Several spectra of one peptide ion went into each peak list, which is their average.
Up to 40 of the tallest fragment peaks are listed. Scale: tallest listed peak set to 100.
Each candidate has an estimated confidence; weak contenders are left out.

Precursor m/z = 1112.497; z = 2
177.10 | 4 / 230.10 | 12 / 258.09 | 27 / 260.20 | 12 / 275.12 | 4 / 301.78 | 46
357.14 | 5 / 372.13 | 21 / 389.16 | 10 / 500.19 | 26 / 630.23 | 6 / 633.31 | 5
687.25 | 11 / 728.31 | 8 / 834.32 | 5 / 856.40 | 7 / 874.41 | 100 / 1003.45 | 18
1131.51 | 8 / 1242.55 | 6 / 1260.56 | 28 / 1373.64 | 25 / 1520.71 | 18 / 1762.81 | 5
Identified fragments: 260.20 (y2), 633.31 (y5), 874.41 (y8), 1003.45 (y9), 1131.51 (y10), 1260.56 (y11), 1373.64 (y12), 1520.71 (y13), 1762.81 (y15), 856.40 (y8-H2O), 1242.55 (y11-H2O), 687.25 (b6-NH3), 834.32 (b7-NH3), 177.10 (a2), 230.10 (int PC[Carbamidomethyl]-CO), 258.09 (int PC[Carbamidomethyl]), 357.14 (int PGSD), 372.13 (int PC[Carbamidomethyl]N), 500.19 (int PC[Carbamidomethyl]NQ)
Likeliest peptide: GFPC[Carbamidomethyl]NQFLEQEPGSDEEIK
Confidence in the match: firm
Other contenders: none
PTMs: carbamidomethylation on C4; Chemical formula: C96H142N24O35S; Theoretical neutral mass: 2222.9790 Da; Share of listed intensity explained: 82%; From protein: Thioredoxin/glutathione peroxidase BtuE (btuE, P06610); Residues: 62-80; Organism: Escherichia coli; Order not fixed by the main ion series: G1-C4, N5-Q6, P12-S14, D15-E17, I18-K19

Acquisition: Species: Escherichia coli. Peptides were fragmented with HCD.